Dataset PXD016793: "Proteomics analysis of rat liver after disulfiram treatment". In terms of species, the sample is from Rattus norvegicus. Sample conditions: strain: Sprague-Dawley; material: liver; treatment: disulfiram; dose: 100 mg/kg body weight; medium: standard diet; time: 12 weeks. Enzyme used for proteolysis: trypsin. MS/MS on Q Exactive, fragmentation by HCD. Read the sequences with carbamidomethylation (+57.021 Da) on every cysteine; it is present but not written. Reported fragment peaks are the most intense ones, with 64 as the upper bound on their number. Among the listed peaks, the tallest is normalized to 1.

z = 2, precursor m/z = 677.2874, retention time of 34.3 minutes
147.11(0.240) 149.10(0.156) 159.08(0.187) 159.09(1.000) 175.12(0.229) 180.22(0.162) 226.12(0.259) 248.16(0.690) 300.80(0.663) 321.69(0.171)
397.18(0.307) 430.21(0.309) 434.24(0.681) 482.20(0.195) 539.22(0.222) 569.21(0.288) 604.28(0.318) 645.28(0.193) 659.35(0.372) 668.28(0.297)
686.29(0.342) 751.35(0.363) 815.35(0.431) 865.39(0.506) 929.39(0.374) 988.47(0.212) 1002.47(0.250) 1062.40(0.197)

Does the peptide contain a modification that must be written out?
Yes, list oxidation on M10.

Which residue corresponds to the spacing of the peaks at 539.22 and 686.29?
Gap: 147.07 | Match: phenylalanine (F) | Residue mass: 147.07

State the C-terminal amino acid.
Arginine, i.e. R.

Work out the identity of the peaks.
159.08,b2
175.12,y1
539.22,b5
569.21,y4
604.28,y5-CH4SO
668.28,y5
686.29,b6
751.35,y6-CH4SO
815.35,y6
865.39,y7-CH4SO
929.39,y7

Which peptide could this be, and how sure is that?
TGEHNFVSCM(ox)R (almost certain)

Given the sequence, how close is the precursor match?
m/z calculated: 677.2874. Resulting error: +0.1 ppm.

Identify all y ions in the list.
y1, y4, y5, y6 and y7.

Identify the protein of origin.
Ester hydrolase C11orf54 homolog (Q5U2Q3), residues 179 to 189 (shared; other genes: 1).